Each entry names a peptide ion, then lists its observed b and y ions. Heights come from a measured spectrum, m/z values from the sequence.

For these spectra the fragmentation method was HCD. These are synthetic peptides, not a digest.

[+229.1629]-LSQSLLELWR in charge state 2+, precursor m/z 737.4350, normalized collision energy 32
(175.119 689) (y1)
(343.254 619) (b1)
(361.198 120) (y2)
(430.286 220) (b2)
(474.282 599) (y3)
(558.345 190) (b3)
(603.325 80) (y4)
(645.377 200) (b4)
(716.409 230) (y5)
(758.461 440) (b5)
(829.493 100) (y6)
(871.545 340) (b6)
(916.525 210) (y7)
(1000.588 999) (b7)
(1044.584 190) (y8)
(1113.672 609) (b8)
(1131.616 899) (y9)
(1299.751 180) (b9)

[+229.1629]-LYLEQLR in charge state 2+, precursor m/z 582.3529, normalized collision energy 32
(175.119 999) (y1)
(288.203 80) (y2)
(343.254 519) (b1)
(416.262 250) (y3)
(506.318 270) (b2)
(545.304 60) (y4)
(619.402 320) (b3)
(658.388 120) (y5)
(748.444 539) (b4)
(821.452 490) (y6)

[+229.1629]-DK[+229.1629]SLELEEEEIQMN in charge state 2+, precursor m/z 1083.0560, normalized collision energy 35
(133.061 160) (y1)
(264.101 60) (y2)
(345.197 130) (b1)
(392.160 20) (y3)
(637.374 400) (b7++)
(701.895 460) (b8++)
(766.416 709) (b9++)
(789.487 40) (b3)
(830.938 999) (b10++)
(887.480 120) (b11++)
(902.571 40) (b4)
(951.509 100) (b12++)
(1017.029 10) (b13++)
(1031.614 120) (b5)
(1144.698 60) (b6)
(1273.740 70) (b7)
(1402.783 40) (b8)
(1531.826 50) (b9)
(1660.868 60) (b10)
(1773.952 10) (b11)

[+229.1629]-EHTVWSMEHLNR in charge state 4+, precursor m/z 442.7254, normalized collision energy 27
(175.119 130) (y1)
(248.639 340) (b2++)
(270.156 320) (y4++)
(289.162 250) (y2)
(299.163 549) (b3++)
(348.698 100) (b4++)
(359.213 230) (b1)
(391.194 30) (y9+++)
(400.198 140) (y6++)
(402.246 519) (y3)
(441.737 90) (b5++)
(443.714 509) (y7++)
(456.219 70) (b9+++)
(485.253 210) (b6++)
(496.272 539) (b2)
(536.753 999) (y8++)
(539.305 549) (y4)
(586.287 170) (y9++)
(597.319 220) (b3)
(615.295 100) (b8++)
(636.811 40) (y10++)
(668.347 160) (y5)
(696.388 80) (b4)
(799.388 100) (y6)
(886.420 170) (y7)
(1072.499 30) (y8)

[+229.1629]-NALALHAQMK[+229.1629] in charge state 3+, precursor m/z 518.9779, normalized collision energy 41
(344.213 100) (b1)
(376.276 569) (y1)
(415.250 300) (b2)
(422.239 70) (y5++)
(425.261 110) (b6++)
(507.316 300) (y2)
(528.334 529) (b3)
(599.371 999) (b4)
(635.375 200) (y3)
(706.412 360) (y4)
(712.456 490) (b5)
(843.471 40) (y5)

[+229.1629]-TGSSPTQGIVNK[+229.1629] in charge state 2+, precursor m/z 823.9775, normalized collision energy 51
(331.218 749) (b1)
(376.276 509) (y1)
(388.239 759) (b2)
(475.271 999) (b3)
(490.319 400) (y2)
(562.303 849) (b4)
(589.387 230) (y3)
(659.356 30) (b5)
(760.404 160) (b6)
(888.462 160) (b7)
(945.484 150) (b8)

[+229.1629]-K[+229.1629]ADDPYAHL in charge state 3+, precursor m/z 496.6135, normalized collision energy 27
(132.102 20) (y1)
(269.161 230) (y2)
(340.198 50) (y3)
(387.250 100) (b3++)
(444.763 999) (b4++)
(493.290 60) (b5++)
(574.821 250) (b6++)
(600.314 230) (y5)
(610.340 999) (b7++)
(678.869 50) (b8++)
(715.341 10) (y6)

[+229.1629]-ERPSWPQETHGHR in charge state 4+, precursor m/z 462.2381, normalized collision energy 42
(175.119 839) (y1)
(253.633 400) (y4++)
(258.161 70) (b2++)
(304.157 50) (y5++)
(312.178 160) (y2)
(350.203 200) (b4++)
(359.213 90) (b1)
(369.199 999) (y3)
(443.243 699) (b5++)
(481.234 40) (y8++)
(491.769 200) (b6++)
(506.258 420) (y4)
(515.314 70) (b2)
(555.798 579) (b7++)
(607.306 260) (y5)
(620.320 310) (b8++)
(670.843 60) (b9++)
(699.399 50) (b4)
(736.349 80) (y6)
(864.407 50) (y7)
(885.478 80) (b5)
(1110.589 40) (b7)

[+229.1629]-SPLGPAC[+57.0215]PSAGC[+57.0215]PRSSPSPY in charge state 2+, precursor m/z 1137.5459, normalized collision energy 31
(279.134 310) (y2)
(317.202 999) (b1)
(366.166 40) (y3)
(414.255 30) (b2)
(463.219 70) (y4)
(527.339 500) (b3)
(550.251 20) (y5)
(584.361 559) (b4)
(681.413 20) (b5)
(752.450 210) (b6)
(761.824 40) (y14++)
(819.408 100) (b14++)
(845.869 100) (y16++)
(862.924 50) (b15++)
(874.380 150) (y17++)
(890.437 160) (y8)
(906.440 160) (b16++)
(912.481 360) (b7)
(930.922 30) (y18++)
(979.448 659) (y19++)
(998.483 270) (b18++)
(1047.009 50) (b19++)
(1050.467 50) (y9)
(1096.566 50) (b9)
(1107.489 130) (y10)
(1167.603 60) (b10)
(1178.526 70) (y11)
(1224.624 30) (b11)
(1362.611 340) (y13)
(1384.655 60) (b12)
(1522.641 50) (y14)
(1593.678 20) (y15)
(1690.731 60) (y16)
(1747.753 40) (y17)
(1957.890 40) (y19)